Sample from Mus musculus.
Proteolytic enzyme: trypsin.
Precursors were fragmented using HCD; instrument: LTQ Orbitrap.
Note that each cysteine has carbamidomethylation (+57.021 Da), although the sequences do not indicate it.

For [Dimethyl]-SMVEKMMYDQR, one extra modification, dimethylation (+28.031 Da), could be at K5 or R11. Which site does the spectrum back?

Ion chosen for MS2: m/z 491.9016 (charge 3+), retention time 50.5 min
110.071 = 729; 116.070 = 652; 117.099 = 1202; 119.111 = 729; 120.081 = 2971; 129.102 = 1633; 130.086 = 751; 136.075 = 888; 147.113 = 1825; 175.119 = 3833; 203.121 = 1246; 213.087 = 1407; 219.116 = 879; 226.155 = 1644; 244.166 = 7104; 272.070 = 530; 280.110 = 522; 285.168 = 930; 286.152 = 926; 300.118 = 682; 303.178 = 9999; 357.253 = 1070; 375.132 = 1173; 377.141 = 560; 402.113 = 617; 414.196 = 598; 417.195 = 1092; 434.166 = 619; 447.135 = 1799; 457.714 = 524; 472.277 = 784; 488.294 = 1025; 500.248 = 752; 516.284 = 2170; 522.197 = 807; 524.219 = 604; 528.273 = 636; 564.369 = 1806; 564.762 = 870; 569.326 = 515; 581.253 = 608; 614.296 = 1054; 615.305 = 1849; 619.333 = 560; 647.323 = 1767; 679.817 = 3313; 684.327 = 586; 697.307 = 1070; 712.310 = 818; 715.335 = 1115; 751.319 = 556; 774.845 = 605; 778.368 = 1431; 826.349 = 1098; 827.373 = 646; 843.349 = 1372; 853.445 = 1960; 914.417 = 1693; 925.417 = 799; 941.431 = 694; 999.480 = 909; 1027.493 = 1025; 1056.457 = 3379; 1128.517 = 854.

The ions y1 at 175.119, y2 at 303.178 and y6 at 843.349 fit K5 and not R11. The answer is K5, corresponding to [Dimethyl]-SMVEK[Dimethyl]MMYDQR.

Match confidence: 0.90
Interpreted peaks: {"y2": 303.18, "y1": 175.12, "y10^2": 679.82, "internal MVEK[Dimethyl]": 516.28, "y6": 843.35, "y9^2": 614.30, "y2-18": 285.17, "y2-17": 286.15, "y7": 999.48, "immonium Y": 136.08, "a2": 219.12, "y8^2": 564.76, "y8": 1128.52, "y5": 712.31, "b1": 116.07}